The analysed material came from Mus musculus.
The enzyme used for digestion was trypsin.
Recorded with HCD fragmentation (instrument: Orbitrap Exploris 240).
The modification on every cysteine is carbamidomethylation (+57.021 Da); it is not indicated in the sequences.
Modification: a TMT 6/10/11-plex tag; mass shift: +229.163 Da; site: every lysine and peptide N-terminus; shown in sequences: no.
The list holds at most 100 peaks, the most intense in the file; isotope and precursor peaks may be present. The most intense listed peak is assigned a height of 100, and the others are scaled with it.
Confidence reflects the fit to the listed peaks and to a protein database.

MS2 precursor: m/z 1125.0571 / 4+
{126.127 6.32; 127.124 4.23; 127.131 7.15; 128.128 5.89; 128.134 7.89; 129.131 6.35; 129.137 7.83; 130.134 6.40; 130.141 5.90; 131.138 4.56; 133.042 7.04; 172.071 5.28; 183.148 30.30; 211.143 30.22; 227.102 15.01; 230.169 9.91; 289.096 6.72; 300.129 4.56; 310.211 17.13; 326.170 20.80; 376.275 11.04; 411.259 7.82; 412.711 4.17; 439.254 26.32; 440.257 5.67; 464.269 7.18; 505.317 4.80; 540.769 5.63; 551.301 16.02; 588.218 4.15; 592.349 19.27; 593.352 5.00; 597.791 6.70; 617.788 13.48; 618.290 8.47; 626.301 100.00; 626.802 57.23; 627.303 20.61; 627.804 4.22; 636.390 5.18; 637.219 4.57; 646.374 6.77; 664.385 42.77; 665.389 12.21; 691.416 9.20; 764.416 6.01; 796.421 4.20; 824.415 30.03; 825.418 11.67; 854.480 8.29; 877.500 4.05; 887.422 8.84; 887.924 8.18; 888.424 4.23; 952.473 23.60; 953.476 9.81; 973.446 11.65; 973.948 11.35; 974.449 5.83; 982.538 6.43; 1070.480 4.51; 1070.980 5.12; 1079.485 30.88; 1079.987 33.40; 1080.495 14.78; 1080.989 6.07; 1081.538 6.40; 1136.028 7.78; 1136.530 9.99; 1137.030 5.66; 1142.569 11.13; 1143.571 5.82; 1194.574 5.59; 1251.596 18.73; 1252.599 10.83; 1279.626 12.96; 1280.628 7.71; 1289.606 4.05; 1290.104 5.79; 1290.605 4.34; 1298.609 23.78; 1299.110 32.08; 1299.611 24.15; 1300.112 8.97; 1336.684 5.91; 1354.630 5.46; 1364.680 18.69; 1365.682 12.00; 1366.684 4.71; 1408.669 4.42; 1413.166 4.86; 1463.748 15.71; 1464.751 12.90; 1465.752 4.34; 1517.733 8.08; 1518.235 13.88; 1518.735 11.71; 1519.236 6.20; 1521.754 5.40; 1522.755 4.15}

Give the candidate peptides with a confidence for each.
YASICQQNGLVPIVEPEVLPDGDHDLEHCQYVSEK
Conf.: 99%

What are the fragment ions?
y1 376.275, y2 505.317, y3 592.349, y4 691.416, y5 854.480, y6 982.538, y7 1142.569, y8 1279.626, y9 1408.669, y10 1521.754, y12²⁺ 887.422, y14²⁺ 973.446, y16²⁺ 1079.485, y17²⁺ 1136.028, y20²⁺ 1298.609, y24²⁺ 1517.733, b2 464.269, b3 551.301, b4 664.385, b5 824.415, b6 952.473, b8 1194.574, b9 1251.596, b10 1364.680, b11 1463.748, y16-H2O²⁺ 1070.480, y20-H2O²⁺ 1289.606, b4-H2O 646.374, a4 636.390, a5 796.421, a10 1336.684, internal NG 172.071, internal PI-CO 183.148, internal PI 211.143, internal EP 227.102, internal CQ 289.096, internal QNG 300.129, internal LVP 310.211, internal VEP 326.170, internal PIVE 439.254, internal PDGDHD 637.219, imm(C(cam)) 133.042, intact tag 230.169, reporter ion 126.127, reporter ion 127.124, reporter ion 127.131, reporter ion 128.128, reporter ion 128.134, reporter ion 129.131, reporter ion 129.137, reporter ion 130.134, reporter ion 130.141, reporter ion 131.138, internal PIVE isotope 440.257, y3 isotope 593.352, b4 isotope 665.389, b5 isotope 825.418, y12²⁺ isotope 887.924, y12²⁺ 2nd isotope 888.424, b6 isotope 953.476, y14²⁺ isotope 973.948, y14²⁺ 2nd isotope 974.449, y16-H2O²⁺ isotope 1070.980, y16²⁺ isotope 1079.987, y16²⁺ 2nd isotope 1080.495, y16²⁺ 3rd isotope 1080.989, y17²⁺ isotope 1136.530, y17²⁺ 2nd isotope 1137.030, y7 isotope 1143.571, b9 isotope 1252.599, y8 isotope 1280.628, y20-H2O²⁺ isotope 1290.104, y20-H2O²⁺ 2nd isotope 1290.605, y20²⁺ isotope 1299.110, y20²⁺ 2nd isotope 1299.611, y20²⁺ 3rd isotope 1300.112, b10 isotope 1365.682, b10 2nd isotope 1366.684, b11 isotope 1464.751, b11 2nd isotope 1465.752, y24²⁺ isotope 1518.235, y24²⁺ 2nd isotope 1518.735, y24²⁺ 3rd isotope 1519.236, y10 isotope 1522.755

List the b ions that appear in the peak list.
b2, b3, b4, b5, b6, b8, b9, b10 and b11.

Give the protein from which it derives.
Fructose-bisphosphate aldolase B (Aldob, Q91Y97), residues 174 to 208.

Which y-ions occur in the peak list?
y1, y2, y3, y4, y5, y6, y7, y8, y9, y10, y12, y14, y16, y17, y20 and y24.